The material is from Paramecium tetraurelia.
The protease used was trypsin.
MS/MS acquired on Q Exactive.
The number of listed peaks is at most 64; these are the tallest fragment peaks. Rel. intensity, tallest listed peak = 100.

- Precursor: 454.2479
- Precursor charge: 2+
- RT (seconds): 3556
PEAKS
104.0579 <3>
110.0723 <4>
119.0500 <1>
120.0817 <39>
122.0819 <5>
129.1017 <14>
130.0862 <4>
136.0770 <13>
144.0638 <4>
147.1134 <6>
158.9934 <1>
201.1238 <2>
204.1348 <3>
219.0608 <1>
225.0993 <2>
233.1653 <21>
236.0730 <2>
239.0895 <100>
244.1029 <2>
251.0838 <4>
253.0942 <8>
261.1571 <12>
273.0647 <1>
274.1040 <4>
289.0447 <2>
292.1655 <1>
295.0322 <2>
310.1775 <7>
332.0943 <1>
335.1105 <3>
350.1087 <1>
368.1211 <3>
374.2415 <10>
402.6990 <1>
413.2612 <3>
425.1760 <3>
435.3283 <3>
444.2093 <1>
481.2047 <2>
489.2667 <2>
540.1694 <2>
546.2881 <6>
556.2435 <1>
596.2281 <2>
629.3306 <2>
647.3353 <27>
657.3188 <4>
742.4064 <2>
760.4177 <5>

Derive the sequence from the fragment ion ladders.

The 2+ precursor ion, m/z 454.2479, has neutral mass 906.481 Da.

y series read C-terminus first; origin at water plus a proton (19.018):
y1 147.1134: +128.0956 = K
y2 204.1348: +57.0214 = G
y4 374.2415: +170.1067 = tentatively A + V, or G + L/I, order unknown
y5 489.2667: +115.0252 = D
y6 546.2881: +57.0214 = G
y8 760.4177: +214.1296 = tentatively L/I + T, order unknown
Gap from the last y ion to MH+: 147.07 = F

b series | from N-terminus | start H+ (1.007):
b2 261.1571: +260.1498 = tentatively F + L/I, order unknown
b? 647.3353: +386.1782 = a gap that this step does not resolve
The whole peptide (MH+ - H2O) lies 242.14 above the last b ion, matching tentatively E + L/I, or K + N, order unknown

b 261.1571 plus y 760.4177 differs from the neutral mass plus two protons by 113.08 = L/I
b 261.1571 plus y 546.2881 differs from the neutral mass plus two protons by 101.05 = T
b 647.3353 plus y 374.2415 differs from the neutral mass plus two protons by 113.08 = L/I
b 647.3353 plus y 204.1348 differs from the neutral mass plus two protons by 57.03 = G

The spectrum is assigned to FLTGDLGGK, calculated mass 906.481 Da. The mass differences alone cannot distinguish L from I.

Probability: 0.99
Annotated peaks:
120.0817  immonium F
129.1017  y1-18
130.0862  y1-17
147.1134  y1
204.1348  y2
233.1653  a2
261.1571  b2
274.1040  internal-TGD
374.2415  y4
489.2667  y5
546.2881  y6
629.3306  b6-18
647.3353  b6
742.4064  y8-18
760.4177  y8